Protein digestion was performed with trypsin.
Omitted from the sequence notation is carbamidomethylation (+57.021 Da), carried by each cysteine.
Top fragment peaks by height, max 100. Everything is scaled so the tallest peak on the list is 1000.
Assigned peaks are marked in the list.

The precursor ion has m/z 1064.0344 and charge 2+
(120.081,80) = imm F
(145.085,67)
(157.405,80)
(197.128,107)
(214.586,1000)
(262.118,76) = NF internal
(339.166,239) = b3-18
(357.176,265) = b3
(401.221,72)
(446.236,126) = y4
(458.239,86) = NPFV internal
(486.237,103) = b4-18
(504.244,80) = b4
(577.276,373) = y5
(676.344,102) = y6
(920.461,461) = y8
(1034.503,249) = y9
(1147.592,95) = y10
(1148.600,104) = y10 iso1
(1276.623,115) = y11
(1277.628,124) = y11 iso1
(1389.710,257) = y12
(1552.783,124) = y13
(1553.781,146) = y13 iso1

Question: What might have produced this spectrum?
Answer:
* ELNFAYLEINPFVMQGNK | 99%